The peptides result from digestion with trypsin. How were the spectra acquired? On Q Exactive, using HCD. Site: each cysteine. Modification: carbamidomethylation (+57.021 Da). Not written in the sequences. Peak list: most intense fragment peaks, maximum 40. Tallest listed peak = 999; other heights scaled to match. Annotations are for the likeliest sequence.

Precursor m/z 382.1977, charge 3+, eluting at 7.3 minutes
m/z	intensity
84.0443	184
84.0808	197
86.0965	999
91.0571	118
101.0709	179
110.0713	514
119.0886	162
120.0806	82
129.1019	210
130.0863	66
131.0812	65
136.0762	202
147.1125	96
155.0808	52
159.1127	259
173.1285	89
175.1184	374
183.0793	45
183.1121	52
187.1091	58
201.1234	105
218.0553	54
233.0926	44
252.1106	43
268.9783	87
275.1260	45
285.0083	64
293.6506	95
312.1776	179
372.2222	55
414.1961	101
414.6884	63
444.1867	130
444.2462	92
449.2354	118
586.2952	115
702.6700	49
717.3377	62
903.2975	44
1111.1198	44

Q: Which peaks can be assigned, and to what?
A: immonium Q-NH3 at 84.0443 | immonium L/I at 86.0965 | immonium Q at 101.0709 | immonium H at 110.0713 | int(SV-CO) at 159.1127 | a2+ at 173.1285 | y1+ at 175.1184 | b2-H2O+ at 183.1121 | int(SV) at 187.1091 | b2+ at 201.1234 | int(HH) at 275.1260 | y4++ at 293.6506 | y2+ at 312.1776 | y6-NH3++ at 414.6884 | y3+ at 449.2354 | y4+ at 586.2952 | y5+ at 717.3377

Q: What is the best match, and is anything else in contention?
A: LSVQMHHHR [firm]

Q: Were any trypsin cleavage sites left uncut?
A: Zero.

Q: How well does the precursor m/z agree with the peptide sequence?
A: The calculated m/z comes out at 382.1979, for an error of -0.6 ppm.